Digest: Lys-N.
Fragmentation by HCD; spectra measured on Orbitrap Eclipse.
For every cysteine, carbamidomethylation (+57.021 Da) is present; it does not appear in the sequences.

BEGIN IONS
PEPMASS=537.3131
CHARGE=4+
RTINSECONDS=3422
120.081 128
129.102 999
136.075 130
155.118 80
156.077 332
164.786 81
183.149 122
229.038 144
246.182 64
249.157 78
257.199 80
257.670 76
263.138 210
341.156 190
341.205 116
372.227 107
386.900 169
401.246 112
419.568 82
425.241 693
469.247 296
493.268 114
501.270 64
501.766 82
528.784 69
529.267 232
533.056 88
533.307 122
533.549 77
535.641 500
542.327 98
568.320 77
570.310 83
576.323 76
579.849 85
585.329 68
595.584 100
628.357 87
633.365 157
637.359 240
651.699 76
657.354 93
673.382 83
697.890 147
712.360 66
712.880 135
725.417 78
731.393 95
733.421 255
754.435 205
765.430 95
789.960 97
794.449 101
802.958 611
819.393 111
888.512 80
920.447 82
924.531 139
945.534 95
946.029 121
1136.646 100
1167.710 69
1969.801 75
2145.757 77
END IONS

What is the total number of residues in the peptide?
19 residues in total.

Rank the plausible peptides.
  KKN(+0.98)GIPLELRTVDLVKGQH: 95%

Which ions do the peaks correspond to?
129.102 is b2++; 156.077 is y1; 257.199 is b2; 341.156 is y3; 341.205 is y6++; 372.227 is b3; 469.247 is y4; 533.056 is parent-NH3++++; 533.307 is parent-NH3++++ isotope; 535.641 is y14+++; 542.327 is b5; 568.320 is y5; 633.365 is y11++; 673.382 is y18+++; 697.890 is y12++; 733.421 is b13++; 754.435 is y13++; 789.960 is b14++; 794.449 is y14-NH3++; 802.958 is y14++; 945.534 is y17++; 946.029 is y17++ isotope

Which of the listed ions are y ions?
y1, y3, y4, y5, y6, y11, y12, y13, y14, y17 and y18.

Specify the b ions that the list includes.
b2, b3, b5, b13 and b14.